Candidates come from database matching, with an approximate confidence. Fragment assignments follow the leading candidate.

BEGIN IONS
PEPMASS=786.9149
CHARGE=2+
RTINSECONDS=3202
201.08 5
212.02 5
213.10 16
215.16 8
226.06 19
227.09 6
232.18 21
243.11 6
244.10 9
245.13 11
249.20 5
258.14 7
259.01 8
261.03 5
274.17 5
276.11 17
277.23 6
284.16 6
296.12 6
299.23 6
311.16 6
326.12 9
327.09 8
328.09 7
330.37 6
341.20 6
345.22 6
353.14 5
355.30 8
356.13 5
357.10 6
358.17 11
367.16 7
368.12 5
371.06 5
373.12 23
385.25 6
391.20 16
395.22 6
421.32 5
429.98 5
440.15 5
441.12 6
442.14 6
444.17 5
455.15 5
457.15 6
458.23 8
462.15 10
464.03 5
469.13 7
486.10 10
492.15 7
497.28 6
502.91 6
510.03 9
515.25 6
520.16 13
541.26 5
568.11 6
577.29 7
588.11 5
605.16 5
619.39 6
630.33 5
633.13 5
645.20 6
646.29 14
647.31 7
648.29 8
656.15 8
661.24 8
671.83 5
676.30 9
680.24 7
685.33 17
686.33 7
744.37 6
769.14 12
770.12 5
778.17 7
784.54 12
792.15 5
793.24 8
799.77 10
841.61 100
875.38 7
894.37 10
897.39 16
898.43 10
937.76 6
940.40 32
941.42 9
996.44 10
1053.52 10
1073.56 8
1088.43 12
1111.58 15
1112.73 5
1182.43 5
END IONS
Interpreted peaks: 215.16 is y2-NH3; 232.18 is y2; 258.14 is b2-H2O; 259.01 is b2-NH3; 276.11 is b2; 345.22 is y3; 373.12 is b3-H2O; 391.20 is b3; 492.15 is a4; 520.16 is b4; 633.13 is b5; 645.20 is y5; 744.37 is y6; 841.61 is y7; 940.40 is y8; 941.42 is y8 isotope; 1053.52 is y9
Top hit: FQDEIVPVNWIGR (high, 99%)
Modifications: none
Error: +3.6 ppm
Matched intensity: 32%
Bonds covered: 9 of 12
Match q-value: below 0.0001
Source protein: Acetyl-CoA acetyltransferase (mmgA, P45855)
Residues: 195-207
Species: Bacillus subtilis
Precursor neutral mass: 1571.815 Da

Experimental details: Sample source (organism): Bacillus subtilis subsp. subtilis NCIB 3610 = ATCC 6051 = DSM 10. Recorded for this sample: strain: NCIB 3610; material: pellicle biofilm cells; time: 32 h. The peptides come from proteins digested with trypsin. The data were collected using HCD fragmentation. Fragment masses are of low resolution, good to about 0.5 m/z.